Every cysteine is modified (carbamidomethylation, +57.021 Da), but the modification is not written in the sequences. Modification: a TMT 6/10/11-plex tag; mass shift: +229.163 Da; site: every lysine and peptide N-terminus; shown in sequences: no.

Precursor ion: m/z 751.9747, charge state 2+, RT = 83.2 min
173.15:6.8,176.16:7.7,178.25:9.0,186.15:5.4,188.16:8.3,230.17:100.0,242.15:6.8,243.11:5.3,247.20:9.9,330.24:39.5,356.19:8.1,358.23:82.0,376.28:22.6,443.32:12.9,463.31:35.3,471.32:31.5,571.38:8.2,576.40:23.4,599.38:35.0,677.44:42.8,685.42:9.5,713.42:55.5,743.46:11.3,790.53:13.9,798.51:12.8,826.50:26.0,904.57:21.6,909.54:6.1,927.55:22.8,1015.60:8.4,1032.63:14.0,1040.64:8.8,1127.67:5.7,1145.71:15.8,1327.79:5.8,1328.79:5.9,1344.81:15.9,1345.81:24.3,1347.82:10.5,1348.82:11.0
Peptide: QLQNITLSK (very high, 99%)
Modified residues: only the fixed ones
Monoisotopic mass: 1501.9234 Da
Error: +7.6 ppm
Explained intensity: 85%
From protein: DUF4309 domain-containing protein (Dhaf_2143, B8FS39)
Order taken from the database: none
Interpreted peaks: 230.17 is cleaved tag; 358.23 is b1; 713.42 is b4; 677.44 is y4; 330.24 is a1; 463.31 is y2; 599.38 is b3; 471.32 is b2; 826.50 is b5; 576.40 is y3; 927.55 is b6; 376.28 is y1; 904.57 is y6; 1145.71 is y8; 1032.63 is y7; 790.53 is y5; 443.32 is a2; 798.51 is a5; 743.46 is p-NH3++; 685.42 is a4; 1040.64 is b7; 1015.60 is y7-NH3; 571.38 is a3; 356.19 is internal-LQN; 242.15 is internal-LQ; 909.54 is b6-H2O; 1127.67 is b8; 243.11 is internal-QN

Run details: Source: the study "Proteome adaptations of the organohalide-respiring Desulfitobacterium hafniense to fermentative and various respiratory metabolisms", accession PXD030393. The sample is from Desulfitobacterium hafniense DCB-2. Experimental condition: strain: DCB-2; material: cells; extract: OFF-Gel peptide fraction; fraction: 12. The digestion used trypsin. Fragmentation: HCD; instrument: Orbitrap Fusion Lumos.